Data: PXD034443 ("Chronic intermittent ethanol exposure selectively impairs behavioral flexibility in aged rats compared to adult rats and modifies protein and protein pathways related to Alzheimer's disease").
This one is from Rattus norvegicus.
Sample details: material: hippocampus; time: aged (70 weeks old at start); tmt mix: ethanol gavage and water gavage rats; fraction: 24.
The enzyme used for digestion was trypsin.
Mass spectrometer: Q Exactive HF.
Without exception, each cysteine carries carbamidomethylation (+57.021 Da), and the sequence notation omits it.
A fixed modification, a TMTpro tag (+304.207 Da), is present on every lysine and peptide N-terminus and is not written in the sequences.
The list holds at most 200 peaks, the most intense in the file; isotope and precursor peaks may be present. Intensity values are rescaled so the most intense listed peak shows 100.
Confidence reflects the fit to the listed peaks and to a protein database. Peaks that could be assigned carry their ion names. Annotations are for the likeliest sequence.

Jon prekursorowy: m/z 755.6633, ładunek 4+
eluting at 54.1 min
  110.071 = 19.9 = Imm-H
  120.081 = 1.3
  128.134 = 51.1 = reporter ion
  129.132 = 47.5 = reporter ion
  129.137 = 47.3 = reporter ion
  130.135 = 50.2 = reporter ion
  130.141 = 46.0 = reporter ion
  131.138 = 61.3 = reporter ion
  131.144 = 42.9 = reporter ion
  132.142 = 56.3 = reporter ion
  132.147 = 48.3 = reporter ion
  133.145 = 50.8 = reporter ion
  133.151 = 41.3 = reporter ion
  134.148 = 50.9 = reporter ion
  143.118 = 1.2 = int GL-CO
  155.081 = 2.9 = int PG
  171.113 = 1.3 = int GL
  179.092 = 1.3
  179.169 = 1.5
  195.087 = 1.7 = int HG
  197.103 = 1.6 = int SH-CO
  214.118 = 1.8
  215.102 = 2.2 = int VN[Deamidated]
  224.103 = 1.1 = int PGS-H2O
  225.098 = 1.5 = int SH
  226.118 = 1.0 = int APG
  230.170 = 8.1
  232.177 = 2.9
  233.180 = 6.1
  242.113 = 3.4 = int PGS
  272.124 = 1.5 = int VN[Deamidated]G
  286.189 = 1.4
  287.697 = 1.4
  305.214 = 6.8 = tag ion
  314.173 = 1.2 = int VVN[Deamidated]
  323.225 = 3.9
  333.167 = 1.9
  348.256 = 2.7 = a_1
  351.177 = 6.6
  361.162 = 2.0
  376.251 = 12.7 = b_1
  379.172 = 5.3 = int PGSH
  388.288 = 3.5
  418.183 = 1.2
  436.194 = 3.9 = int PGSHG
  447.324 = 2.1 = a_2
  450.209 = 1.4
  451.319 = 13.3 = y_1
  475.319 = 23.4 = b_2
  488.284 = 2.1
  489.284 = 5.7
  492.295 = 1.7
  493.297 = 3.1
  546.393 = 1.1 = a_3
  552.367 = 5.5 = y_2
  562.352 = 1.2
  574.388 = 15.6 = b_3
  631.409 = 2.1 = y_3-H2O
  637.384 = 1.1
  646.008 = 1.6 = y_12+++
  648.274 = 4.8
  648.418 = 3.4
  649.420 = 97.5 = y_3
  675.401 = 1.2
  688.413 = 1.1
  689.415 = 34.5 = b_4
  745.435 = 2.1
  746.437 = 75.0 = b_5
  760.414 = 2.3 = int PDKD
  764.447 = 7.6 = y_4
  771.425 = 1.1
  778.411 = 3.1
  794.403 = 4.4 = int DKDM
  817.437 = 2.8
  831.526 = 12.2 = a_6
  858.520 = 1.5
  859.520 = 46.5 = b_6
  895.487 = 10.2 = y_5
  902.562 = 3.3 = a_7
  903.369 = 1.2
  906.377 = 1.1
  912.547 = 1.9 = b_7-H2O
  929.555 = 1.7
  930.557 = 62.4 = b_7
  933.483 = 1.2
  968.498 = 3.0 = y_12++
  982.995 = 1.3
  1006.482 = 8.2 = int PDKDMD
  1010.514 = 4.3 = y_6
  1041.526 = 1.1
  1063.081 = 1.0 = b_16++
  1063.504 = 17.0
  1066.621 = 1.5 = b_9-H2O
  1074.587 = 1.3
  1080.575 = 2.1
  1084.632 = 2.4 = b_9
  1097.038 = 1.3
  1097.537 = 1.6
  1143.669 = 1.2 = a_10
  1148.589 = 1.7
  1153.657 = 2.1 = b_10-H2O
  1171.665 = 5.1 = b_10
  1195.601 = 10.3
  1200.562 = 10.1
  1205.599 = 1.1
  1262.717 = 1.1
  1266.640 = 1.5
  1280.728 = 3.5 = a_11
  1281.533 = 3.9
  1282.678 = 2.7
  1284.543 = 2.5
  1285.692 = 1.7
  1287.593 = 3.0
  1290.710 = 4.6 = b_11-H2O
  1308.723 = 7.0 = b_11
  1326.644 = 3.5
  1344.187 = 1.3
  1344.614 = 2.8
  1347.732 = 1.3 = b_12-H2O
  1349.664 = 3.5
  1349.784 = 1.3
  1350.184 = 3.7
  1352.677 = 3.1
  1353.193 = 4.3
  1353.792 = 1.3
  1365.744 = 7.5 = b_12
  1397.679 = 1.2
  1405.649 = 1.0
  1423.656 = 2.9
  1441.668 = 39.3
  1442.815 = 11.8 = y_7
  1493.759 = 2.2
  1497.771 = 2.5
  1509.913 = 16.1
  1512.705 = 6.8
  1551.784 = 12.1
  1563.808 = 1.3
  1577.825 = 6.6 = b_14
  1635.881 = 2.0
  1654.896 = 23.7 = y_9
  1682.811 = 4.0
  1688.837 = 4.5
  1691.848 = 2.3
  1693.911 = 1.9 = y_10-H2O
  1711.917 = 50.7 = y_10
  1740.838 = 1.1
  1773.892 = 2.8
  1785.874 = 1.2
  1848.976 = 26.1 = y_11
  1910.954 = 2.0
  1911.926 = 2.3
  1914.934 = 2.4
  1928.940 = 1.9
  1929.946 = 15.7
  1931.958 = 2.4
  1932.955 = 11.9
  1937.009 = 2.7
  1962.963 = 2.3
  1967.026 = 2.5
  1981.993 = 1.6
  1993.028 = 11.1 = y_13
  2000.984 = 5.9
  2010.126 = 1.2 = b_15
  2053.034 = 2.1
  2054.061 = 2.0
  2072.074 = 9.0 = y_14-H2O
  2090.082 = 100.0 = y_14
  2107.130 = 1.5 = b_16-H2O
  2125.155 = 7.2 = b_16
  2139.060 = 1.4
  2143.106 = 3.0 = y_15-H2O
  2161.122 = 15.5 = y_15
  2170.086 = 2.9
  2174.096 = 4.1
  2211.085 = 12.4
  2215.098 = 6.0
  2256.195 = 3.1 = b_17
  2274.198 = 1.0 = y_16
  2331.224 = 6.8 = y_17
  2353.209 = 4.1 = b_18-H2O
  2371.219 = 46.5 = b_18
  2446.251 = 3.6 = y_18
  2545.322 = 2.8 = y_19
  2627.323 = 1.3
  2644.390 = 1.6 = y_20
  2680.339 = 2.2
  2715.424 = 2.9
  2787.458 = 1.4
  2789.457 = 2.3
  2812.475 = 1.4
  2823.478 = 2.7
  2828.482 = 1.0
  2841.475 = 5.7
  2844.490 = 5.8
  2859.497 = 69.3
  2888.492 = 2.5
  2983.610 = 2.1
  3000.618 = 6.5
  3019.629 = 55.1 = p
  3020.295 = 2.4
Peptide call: AVVN[Deamidated]GLAPGSHGPDKDMDPTK
Match confidence: 0.99
Other possibilities: n/a
PTMs: deamidation on N4; Molecular formula: C113[13C]21H218N28[15N]6O41S; Calculated mass: 3018.6266 Da; Share of listed intensity explained: 76%; Backbone bonds with an ion: 19 of 20; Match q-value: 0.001; Observed mass: 3018.624 Da; Order not shown by the fragments: P13-D14